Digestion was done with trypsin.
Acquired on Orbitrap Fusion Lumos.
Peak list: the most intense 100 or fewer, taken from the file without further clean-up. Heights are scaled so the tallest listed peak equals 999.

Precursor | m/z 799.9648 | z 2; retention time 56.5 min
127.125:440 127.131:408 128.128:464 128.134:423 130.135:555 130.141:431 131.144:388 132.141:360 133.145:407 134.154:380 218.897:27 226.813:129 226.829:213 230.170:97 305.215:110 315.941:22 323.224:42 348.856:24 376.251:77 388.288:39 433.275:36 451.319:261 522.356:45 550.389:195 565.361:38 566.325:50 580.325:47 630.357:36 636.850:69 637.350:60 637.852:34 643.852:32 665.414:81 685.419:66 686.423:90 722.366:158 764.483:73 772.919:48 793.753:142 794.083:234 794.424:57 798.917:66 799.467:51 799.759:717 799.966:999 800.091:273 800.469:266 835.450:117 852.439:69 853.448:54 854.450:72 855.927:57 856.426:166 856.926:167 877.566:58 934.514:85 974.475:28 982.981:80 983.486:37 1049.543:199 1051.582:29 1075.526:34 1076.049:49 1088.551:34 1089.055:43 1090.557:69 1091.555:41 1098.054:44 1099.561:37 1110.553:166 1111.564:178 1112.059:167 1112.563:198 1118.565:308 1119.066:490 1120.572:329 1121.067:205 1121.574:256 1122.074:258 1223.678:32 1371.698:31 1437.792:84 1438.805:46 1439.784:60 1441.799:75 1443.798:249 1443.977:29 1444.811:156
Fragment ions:
m/z 451.319: y1 +K(tmtpro)
m/z 550.389: y2 +V
m/z 665.414: y3 +D
m/z 764.483: y4 +V
m/z 877.566: y5 +I
m/z 1223.678: y9
m/z 376.251: b1 +(tmtpro)-A
m/z 433.275: b2 +G
m/z 722.366: b5 +SSD
m/z 835.450: b6 +I
m/z 934.514: b7 +V
m/z 1049.543: b8 +D
m/z 799.966: precursor++
m/z 305.215: intact tag
m/z 127.125: reporter
m/z 127.131: reporter
m/z 128.128: reporter
m/z 128.134: reporter
m/z 130.135: reporter
m/z 130.141: reporter
m/z 131.144: reporter
m/z 132.141: reporter
m/z 133.145: reporter
m/z 134.154: reporter
m/z 800.469: precursor++ isotope
Proposed sequence: (tmtpro)-AGSSDIVDVK(tmtpro)
Estimated confidence: confident
Molecular formula: C57[13C]14H121N13[15N]4O23 | Explained intensity: 49% | Backbone bonds with an ion: 7 of 9